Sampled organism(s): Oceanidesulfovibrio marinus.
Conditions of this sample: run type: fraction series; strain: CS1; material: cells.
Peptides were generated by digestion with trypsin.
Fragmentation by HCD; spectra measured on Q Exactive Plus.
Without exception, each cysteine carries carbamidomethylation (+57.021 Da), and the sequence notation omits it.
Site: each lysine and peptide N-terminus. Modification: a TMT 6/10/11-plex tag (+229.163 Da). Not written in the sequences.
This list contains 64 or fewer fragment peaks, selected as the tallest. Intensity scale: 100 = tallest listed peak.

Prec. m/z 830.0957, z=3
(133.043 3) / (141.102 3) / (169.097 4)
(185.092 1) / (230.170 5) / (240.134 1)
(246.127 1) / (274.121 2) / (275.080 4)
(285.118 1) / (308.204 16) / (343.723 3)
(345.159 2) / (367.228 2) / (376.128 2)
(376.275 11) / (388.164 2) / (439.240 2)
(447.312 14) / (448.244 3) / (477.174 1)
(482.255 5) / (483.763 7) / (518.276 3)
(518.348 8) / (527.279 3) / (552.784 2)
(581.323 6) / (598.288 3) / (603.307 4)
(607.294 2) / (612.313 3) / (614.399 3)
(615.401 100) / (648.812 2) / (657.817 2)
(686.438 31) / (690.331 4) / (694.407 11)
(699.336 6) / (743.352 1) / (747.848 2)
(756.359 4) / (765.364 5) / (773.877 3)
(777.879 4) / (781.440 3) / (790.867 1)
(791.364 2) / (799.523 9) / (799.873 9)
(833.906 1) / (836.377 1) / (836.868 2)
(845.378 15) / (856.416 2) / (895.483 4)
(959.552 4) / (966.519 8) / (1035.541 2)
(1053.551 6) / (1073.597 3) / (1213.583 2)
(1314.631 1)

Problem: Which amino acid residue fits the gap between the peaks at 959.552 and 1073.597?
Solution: Gap: 114.045 | Match: asparagine (N) | Residue mass: 114.043

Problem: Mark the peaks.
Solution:
133.043: C(cam) immonium
141.102: int(AP-CO)
169.097: int(AP)
230.170: intact tag
240.134: int(APA)
246.127: int(CL-CO)
274.121: int(CL)
275.080: int(NC)
308.204: y4(2+)
343.723: y5(2+)
345.159: int(CLA)
367.228: b1
376.128: int(TNC)
376.275: y1
388.164: int(NCL)
439.240: b6-H2O(2+)
447.312: y2
448.244: b6(2+)
477.174: int(CTTN)
482.255: b2
483.763: b7(2+)
518.276: b8-H2O(2+)
518.348: y3
527.279: b8(2+)
581.323: b3
598.288: b9-H2O(2+)
607.294: b9(2+)
615.401: y4
648.812: b10-H2O(2+)
657.817: b10(2+)
686.438: y5
694.407: b4
699.336: b11-H2O(2+)
756.359: b12-H2O(2+)
765.364: b12(2+)
781.440: b5
799.523: y6
836.377: b13-H2O(2+)
836.868: b13-NH3(2+)
845.378: b13(2+)
895.483: b6
959.552: y7
966.519: b7
1035.541: b8-H2O
1053.551: b8
1073.597: y8
1213.583: b9
1314.631: b10

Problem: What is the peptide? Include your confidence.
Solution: HDVISNASCTTNCLAPAAK
Assignment confidence: almost certain, 99%
Also possible: none close

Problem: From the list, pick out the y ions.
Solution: y1, y2, y3, y4, y5, y6, y7 and y8.